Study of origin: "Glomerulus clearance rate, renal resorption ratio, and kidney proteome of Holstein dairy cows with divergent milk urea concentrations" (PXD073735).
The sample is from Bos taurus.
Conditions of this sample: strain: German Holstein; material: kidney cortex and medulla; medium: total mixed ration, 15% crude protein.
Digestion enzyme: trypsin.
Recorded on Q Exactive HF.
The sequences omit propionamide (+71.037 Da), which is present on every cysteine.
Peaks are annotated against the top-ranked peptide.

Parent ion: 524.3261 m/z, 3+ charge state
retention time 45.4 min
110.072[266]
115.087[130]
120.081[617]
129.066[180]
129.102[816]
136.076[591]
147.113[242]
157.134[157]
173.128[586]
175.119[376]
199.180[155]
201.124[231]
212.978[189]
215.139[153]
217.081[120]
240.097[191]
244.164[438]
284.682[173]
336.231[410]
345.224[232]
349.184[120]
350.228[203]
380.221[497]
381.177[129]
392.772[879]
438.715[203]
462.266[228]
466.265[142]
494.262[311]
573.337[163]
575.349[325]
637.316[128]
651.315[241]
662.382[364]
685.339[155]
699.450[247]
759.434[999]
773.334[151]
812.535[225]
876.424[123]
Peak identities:
y1 +R 175.119
y3 +SS 349.184
y4 +I 462.266
y5 +L 575.349
y6 +S 662.382
y7 +P 759.434
y7 2+ 380.221
b6 699.450
b6 2+ 350.228
b7 +L 812.535
b5-H2O 2+ 284.682
Rank 1: SRTKLLLPSLISSR (prob. 99%)
Modified residues: none
Monoisotopic mass: 1569.9566 Da
Precursor mass error: -0.1 ppm
Explained intensity: 31%
Bond coverage: 7 of 13
Source protein: Methanethiol oxidase (SELENBP1, Q2KJ32)
Residues: 90-103
Protein's organism: Bos taurus
Measured neutral mass: 1569.956 Da